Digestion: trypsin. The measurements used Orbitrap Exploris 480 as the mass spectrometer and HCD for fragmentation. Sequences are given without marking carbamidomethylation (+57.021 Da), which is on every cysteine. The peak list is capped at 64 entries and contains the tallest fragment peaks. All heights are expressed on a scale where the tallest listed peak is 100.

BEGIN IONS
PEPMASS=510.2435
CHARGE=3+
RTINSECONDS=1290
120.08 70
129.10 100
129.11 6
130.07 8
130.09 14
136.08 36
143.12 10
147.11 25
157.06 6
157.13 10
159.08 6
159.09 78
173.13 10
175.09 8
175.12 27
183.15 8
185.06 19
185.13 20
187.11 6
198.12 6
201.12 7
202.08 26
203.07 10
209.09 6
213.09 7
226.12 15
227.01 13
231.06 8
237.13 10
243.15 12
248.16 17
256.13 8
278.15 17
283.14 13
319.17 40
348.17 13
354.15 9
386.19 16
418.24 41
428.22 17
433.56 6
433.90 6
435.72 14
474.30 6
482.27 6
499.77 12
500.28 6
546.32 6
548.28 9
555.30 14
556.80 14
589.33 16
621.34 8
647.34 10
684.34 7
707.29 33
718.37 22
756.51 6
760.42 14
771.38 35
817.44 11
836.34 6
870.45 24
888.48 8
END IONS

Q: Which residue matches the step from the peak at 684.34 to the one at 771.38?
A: The separation is 87.04, consistent with serine (S) at residue mass 87.03.

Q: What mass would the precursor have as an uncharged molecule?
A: Take the m/z, subtract 1.00728, multiply what remains by 3, and you get 1527.709 Da.

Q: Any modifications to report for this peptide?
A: The answer is no.

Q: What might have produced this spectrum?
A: DDWNKVSEHVGSR (firm, 99%)

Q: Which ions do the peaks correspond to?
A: immonium R (129.11), immonium W (159.09), y1 (175.12), a2 (203.07), b2 (231.06), y5(2+) (278.15), y3 (319.17), y7(2+) (386.19), y4 (418.24), y11(3+) (433.56), y8(2+) (435.72), y9(2+) (499.77), y10-NH3(2+) (548.28), y5 (555.30), y10(2+) (556.80), y6 (684.34), y7 (771.38), y8 (870.45)
Likely also present: SNVEDSIVR (2+), giving b2 (202.08), y4 (474.30), y5 (589.33), y6 (718.37), y7 (817.44)